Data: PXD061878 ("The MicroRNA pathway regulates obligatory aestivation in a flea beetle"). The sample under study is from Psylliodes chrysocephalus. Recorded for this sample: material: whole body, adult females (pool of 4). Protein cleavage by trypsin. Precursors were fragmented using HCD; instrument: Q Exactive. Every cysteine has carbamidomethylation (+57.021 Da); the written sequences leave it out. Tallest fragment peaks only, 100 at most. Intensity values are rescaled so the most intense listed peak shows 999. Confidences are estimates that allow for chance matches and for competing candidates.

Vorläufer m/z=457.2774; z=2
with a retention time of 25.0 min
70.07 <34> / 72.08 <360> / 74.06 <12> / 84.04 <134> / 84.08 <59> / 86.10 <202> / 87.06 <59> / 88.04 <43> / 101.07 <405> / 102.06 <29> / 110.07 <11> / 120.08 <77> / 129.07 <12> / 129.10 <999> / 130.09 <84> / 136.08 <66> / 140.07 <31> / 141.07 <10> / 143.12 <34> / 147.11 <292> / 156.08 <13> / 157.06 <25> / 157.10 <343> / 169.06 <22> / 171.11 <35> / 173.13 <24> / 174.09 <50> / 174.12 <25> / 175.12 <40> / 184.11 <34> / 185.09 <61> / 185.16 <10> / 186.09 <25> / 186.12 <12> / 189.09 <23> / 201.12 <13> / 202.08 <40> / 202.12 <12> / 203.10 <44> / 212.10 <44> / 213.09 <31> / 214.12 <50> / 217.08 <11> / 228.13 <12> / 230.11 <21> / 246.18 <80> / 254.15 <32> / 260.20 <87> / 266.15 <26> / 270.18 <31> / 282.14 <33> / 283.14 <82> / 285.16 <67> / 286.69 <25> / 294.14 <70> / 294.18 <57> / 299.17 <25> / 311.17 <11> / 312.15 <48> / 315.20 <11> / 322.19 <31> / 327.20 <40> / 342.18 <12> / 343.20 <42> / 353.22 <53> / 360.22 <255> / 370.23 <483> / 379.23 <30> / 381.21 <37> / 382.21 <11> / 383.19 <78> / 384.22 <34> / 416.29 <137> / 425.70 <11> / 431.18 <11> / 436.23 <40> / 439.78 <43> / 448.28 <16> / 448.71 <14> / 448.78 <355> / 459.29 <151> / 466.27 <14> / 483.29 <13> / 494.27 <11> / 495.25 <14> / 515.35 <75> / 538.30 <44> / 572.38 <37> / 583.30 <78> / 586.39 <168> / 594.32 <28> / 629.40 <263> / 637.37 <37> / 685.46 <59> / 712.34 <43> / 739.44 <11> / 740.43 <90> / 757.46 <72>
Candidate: GVQGLVNVK
Match confidence: firm
Could also be: none in contention
Modifications: none
Formula: C40H72N12O12
Error: +1.1 ppm
Share of listed intensity explained: 58%
Cleavages seen: 7 of 8
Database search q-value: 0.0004
Source protein: Uncharacterized protein (PSYICH_LOCUS5873, A0A9P0GCH4)
Organism: Psylliodes chrysocephalus
Peak labels: 72.08 -> imm(V), 84.04 -> imm(Q-NH3), 84.08 -> imm(K-NH3), 86.10 -> imm(L/I), 87.06 -> imm(N), 101.07 -> imm(Q), 129.10 -> a(2), 130.09 -> y(1)-NH3, 143.12 -> internal GL-CO, 147.11 -> y(1), 157.10 -> b(2), 171.11 -> internal GL, 186.09 -> internal QG, 186.12 -> internal VN-CO, 214.12 -> internal VN, 228.13 -> internal VQ, 246.18 -> y(2), 270.18 -> internal GLV, 285.16 -> b(3), 286.69 -> y(5)(2+), 299.17 -> internal QGL, 315.20 -> y(6)(2+), 327.20 -> internal LVN, 342.18 -> b(4), 343.20 -> y(3)-NH3, 360.22 -> y(3), 379.23 -> y(7)(2+), 384.22 -> internal GLVN, 448.28 -> precursor-H2O(2+), 459.29 -> y(4), 572.38 -> y(5), 629.40 -> y(6), 740.43 -> y(7)-NH3, 757.46 -> y(7)